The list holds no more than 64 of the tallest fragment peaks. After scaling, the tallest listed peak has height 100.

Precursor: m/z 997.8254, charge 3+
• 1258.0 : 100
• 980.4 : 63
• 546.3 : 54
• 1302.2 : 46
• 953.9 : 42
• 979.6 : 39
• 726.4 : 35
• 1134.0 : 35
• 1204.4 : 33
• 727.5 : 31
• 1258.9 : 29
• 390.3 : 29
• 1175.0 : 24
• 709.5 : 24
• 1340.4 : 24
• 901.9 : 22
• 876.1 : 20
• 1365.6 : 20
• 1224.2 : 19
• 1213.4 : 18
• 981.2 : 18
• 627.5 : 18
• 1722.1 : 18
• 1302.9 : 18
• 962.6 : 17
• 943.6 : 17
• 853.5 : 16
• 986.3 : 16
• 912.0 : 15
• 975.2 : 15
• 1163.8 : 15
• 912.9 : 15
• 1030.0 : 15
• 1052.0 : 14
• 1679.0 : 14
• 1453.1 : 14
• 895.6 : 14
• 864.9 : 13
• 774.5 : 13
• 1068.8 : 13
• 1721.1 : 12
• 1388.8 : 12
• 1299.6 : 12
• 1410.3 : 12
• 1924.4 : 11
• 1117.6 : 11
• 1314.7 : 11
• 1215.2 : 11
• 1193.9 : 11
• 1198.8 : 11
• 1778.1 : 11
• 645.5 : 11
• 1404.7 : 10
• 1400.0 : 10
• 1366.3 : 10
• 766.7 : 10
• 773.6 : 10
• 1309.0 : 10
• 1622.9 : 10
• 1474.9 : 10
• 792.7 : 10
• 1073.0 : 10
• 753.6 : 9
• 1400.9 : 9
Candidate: (cam)-AIAGEAGVPFFSISGSEFVEM(ox)FVGVGASR, unlikely
Measured neutral mass: 2990.454 Da
Peak annotations:
546.3	y6
726.4	b8
390.3	y4
1340.4	y26^2
1365.6	b27^2
962.6	b19^2
774.5	y8-H2O
1117.6	b11
1314.7	y12
645.5	y7
1404.7	b14

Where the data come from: The sample was prepared from Populus tremula x Populus alba. Leaf extract chitin magnetic-bead pull-down, SDS-PAGE, excised gel region in-gel trypsin digest, C18 stage tip; nanoLC on Acclaim PepMap RSLC, Orbitrap Velos Pro, data-dependent top15 CID in ion trap (MaxQuant peak lists). Proteolysis was carried out with trypsin. Mass spectrometer used: LTQ Orbitrap Velos. Fragment masses are of low resolution, good to about 0.5 m/z.